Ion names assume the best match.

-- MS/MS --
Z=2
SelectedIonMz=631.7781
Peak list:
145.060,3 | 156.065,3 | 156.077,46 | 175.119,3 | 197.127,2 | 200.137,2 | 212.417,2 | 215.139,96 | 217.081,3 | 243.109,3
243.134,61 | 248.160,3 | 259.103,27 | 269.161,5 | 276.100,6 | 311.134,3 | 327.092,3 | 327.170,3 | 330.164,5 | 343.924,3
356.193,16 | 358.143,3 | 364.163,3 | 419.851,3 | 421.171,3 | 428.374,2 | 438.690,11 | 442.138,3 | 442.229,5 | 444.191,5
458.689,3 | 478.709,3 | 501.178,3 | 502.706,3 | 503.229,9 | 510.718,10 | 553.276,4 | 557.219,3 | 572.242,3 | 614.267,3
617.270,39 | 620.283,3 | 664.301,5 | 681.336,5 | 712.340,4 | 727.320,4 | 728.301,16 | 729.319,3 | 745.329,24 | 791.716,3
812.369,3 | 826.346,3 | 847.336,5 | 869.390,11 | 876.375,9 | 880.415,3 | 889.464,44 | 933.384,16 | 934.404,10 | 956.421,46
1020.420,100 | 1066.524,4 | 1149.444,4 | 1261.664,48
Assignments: 156.077: y1; 269.161: y2; 356.193: y3; 503.229: y4; 617.270: y5; 745.329: y6; 876.375: y7; 438.690: y7²⁺; 933.384: y8; 1020.420: y9; 510.718: y9²⁺; 1149.444: y10; 243.134: b2; 330.164: b3; 553.276: y5-CH4SO; 727.320: y6-H2O; 728.301: y6-NH3; 364.163: y6-H2O²⁺; 812.369: y7-CH4SO; 869.390: y8-CH4SO; 458.689: y8-NH3²⁺; 956.421: y9-CH4SO; 215.139: a2; 145.060: SG internal; 217.081: ES internal; 243.109: QN internal; 276.100: SGM internal
Interpretation: LESGMQNM(+15.99)SIH - 0.99
Chemical formula: C50H83N15O19S2; Monoisotopic mass: 1261.5431 Da; Matched intensity: 70%; Specificity: one end was not made by the enzyme; Stretches of unproven order: none

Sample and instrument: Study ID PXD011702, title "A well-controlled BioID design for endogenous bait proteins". The specimen is from Homo sapiens. HCT116 cells, doxorubicin 1 µM and biotin 50 µM for 24 h, RIPA lysis, streptavidin bead enrichment of biotinylated proteins, on-bead trypsin digestion, label-free LC-MS/MS on Q Exactive (HCD). Recorded for this sample: strain: HCT116; material: cells; treatment: doxorubicin and biotin; dose: doxorubicin 1 µM; biotin 50 µM; time: 24 h; medium: McCoy's 5A with dialyzed FBS; extract: streptavidin enrichment of biotinylated proteins. Peptides were produced with trypsin as the protease. MS/MS acquired on Q Exactive. Fragment peaks have been charge-reduced to 1+ wherever their charge could be determined.